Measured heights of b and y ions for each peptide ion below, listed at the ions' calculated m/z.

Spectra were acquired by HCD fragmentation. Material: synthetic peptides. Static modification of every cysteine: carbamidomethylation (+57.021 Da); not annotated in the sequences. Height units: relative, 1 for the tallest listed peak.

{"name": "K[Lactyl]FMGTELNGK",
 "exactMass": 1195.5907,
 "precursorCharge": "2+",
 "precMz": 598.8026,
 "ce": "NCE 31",
 "mzs": [147.113,204.134,318.177,319.154,348.192,383.676,431.261,440.218,479.232,497.239,498.745,560.304,637.301,661.352,718.373,766.344,849.413,996.482],
 "intensities": [0.202,0.167,0.184,0.029,0.682,0.020,0.277,0.013,0.309,0.053,0.019,0.169,0.039,0.210,0.636,0.065,1.000,0.356],
 "label": ["y1","y2","y3","b5²⁺","b2","b6²⁺","y4","b7²⁺","b3","b8²⁺","y9²⁺","y5","b5","y6","y7","b6","y8","y9"]}

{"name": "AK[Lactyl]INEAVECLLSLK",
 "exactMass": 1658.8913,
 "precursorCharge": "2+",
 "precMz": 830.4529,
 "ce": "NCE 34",
 "mzs": [147.113,260.197,272.160,347.229,385.245,460.313,499.287,573.397,628.330,699.367,798.436],
 "intensities": [0.109,0.050,1.000,0.205,0.156,0.124,0.022,0.064,0.049,0.016,0.013],
 "label": ["y1","y2","b2","y3","b3","y4","b4","y5","b5","b6","b7"]}

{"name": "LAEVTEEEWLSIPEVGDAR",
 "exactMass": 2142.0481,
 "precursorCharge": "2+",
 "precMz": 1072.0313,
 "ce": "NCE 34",
 "mzs": [175.119,185.128,246.156,314.171,413.239,418.204,472.246,514.287,517.273,743.368,856.452,943.484,1056.568,1087.494,1242.648,1371.690,1500.733,1629.776,1730.823,1829.892],
 "intensities": [0.316,0.246,0.525,0.185,0.062,0.088,0.069,0.046,0.092,1.000,0.175,0.564,0.310,0.053,0.257,0.154,0.109,0.083,0.113,0.040],
 "label": ["y1","b2","y2","b3","b4","y4","y9²⁺","b5","y5","y7","y8","y9","y10","b9","y11","y12","y13","y14","y15","y16"]}

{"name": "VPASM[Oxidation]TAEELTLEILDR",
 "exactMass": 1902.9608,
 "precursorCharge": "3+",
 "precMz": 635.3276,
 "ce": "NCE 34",
 "mzs": [175.119,197.128,268.166,403.230,516.314,645.357,758.441,803.360,859.488,932.403],
 "intensities": [1.000,0.318,0.255,0.136,0.356,0.423,0.321,0.162,0.240,0.364],
 "label": ["y1","b2","b3","y3","y4","y5","y6","b8","y7","b9"]}

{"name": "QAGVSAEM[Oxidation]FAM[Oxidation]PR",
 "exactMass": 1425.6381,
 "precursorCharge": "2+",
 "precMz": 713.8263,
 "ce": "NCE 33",
 "mzs": [175.119,272.172,356.193,443.225,514.262,643.305,1008.445,1227.550],
 "intensities": [0.978,0.179,0.268,0.213,0.158,0.256,1.000,0.163],
 "label": ["y1","y2","b4","b5","b6","b7","b10","y11"]}

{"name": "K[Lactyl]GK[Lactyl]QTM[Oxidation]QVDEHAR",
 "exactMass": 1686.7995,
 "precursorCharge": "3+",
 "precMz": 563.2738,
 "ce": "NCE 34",
 "mzs": [175.119,192.111,246.156,256.632,258.145,293.663,314.146,344.187,363.680,383.215,417.705,458.261,512.258,551.751,586.320,627.284,687.367,715.838,726.353,744.349,834.403,854.411,962.461,1001.447,1102.495],
 "intensities": [0.237,0.046,0.124,0.028,0.156,0.056,0.101,0.110,0.061,0.235,0.057,0.366,0.366,0.049,0.183,1.000,0.127,0.029,0.448,0.031,0.099,0.399,0.038,0.044,0.044],
 "label": ["y1","y3²⁺","y2","y4²⁺","b2","b4²⁺","y5²⁺","b5²⁺","y6²⁺","y3","b6²⁺","b3","y4","y9²⁺","b4","y5","b5","y11²⁺","y6","y12²⁺","b6","y7","b7","y8","y9"]}

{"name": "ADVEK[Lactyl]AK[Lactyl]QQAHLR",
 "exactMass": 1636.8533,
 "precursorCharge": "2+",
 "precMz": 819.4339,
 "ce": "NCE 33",
 "mzs": [175.119,187.071,286.140,288.203,415.182,425.262,476.770,496.299,612.346,615.298,624.358,676.868,686.336,726.402,752.416,886.452,952.532,1023.569,1223.686,1352.728],
 "intensities": [0.319,0.075,0.195,0.188,0.110,0.273,0.046,0.226,0.143,0.135,0.302,0.057,0.085,0.075,0.425,0.044,0.674,1.000,0.433,0.252],
 "label": ["y1","b2","b3","y2","b4","y3","y7²⁺","y4","y9²⁺","b5","y5","y10²⁺","b6","y11²⁺","y6","b7","y7","y8","y9","y10"]}

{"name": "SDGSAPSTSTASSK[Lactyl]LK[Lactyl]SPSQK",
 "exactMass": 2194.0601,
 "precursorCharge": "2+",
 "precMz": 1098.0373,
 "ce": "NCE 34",
 "mzs": [203.066,260.088,362.203,418.157,459.256,546.288,746.404,859.488,889.463,924.981,1059.604,1146.636,1233.668,1304.706,1405.753,1492.785,1593.833,1680.865,1777.918],
 "intensities": [0.096,0.083,0.172,0.102,1.000,0.816,0.330,0.335,0.152,0.054,0.110,0.175,0.438,0.232,0.154,0.177,0.101,0.083,0.203],
 "label": ["b2","b3","y3","b5","y4","y5","y6","y7","y16²⁺","y17²⁺","y8","y9","y10","y11","y12","y13","y14","y15","y16"]}

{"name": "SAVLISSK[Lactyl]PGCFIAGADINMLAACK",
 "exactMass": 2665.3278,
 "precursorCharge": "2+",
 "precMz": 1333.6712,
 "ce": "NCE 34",
 "mzs": [147.113,159.076,258.145,371.229,484.313,571.345],
 "intensities": [0.069,0.083,1.000,0.753,0.174,0.084],
 "label": ["y1","b2","b3","b4","b5","b6"]}

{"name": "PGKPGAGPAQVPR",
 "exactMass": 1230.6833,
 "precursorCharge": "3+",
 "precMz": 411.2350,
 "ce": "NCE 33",
 "mzs": [155.081,175.119,186.124,272.172,283.158,283.176,331.685,334.198,371.240,437.251,475.264,499.299,508.288,565.309,570.336,667.389,724.410,795.447,852.469,949.521],
 "intensities": [0.375,0.657,0.914,0.551,0.059,0.285,0.105,0.272,0.402,0.088,0.266,0.817,0.083,0.348,1.000,0.480,0.267,0.115,0.178,0.218],
 "label": ["b2","y1","y3²⁺","y2","b7²⁺","b3","b8²⁺","y6²⁺","y3","b5","y10²⁺","y4","b6","b7","y5","y6","y7","y8","y9","y10"]}

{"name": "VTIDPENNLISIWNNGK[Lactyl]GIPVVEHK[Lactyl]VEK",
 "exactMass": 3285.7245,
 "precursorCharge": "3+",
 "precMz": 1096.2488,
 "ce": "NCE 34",
 "mzs": [147.113,201.123,314.207,429.234,568.819,575.340,712.399,841.441,940.510,996.500,1089.581,1136.631,1306.737,1543.812,1677.917],
 "intensities": [0.239,0.467,0.075,0.094,0.168,0.185,0.198,0.134,0.154,0.089,0.081,1.000,0.203,0.084,0.109],
 "label": ["y1","b2","b3","b4","y9²⁺","y4","y5","y6","y7","b9","y18²⁺","y9","y11","y26²⁺","y14"]}